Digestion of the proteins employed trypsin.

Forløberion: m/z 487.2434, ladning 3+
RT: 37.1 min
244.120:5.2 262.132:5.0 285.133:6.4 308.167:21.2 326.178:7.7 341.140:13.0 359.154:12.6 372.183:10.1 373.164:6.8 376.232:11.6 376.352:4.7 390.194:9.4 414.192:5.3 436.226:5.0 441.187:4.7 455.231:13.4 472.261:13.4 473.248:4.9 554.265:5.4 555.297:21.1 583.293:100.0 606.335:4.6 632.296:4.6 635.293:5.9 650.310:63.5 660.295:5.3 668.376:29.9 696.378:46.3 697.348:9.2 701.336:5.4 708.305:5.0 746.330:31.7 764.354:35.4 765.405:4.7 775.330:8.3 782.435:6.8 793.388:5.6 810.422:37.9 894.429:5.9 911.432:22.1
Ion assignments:
285.13	internal HF
308.17	b(3)
341.14	internal PQD
372.18	y(3)-H2O
373.16	y(3)-NH3
390.19	y(3)
455.23	b(4)
555.30	a(5)
583.29	b(5)
632.30	y(5)-H2O
650.31	y(5)
696.38	b(6)
746.33	y(6)-H2O
764.35	y(6)
793.39	b(7)-NH3
810.42	b(7)
Likeliest peptide: GLHFQINYPQDK
Confidence: very high
Molecular formula: C67H98N18O19
Calculated mass: 1458.7256 Da
Precursor error: -11.8 ppm
Matched intensity: 68%
Cleavages seen: 6 of 11
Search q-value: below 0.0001
Order taken from the database: G1-H3, Y8-P9, Q10-K12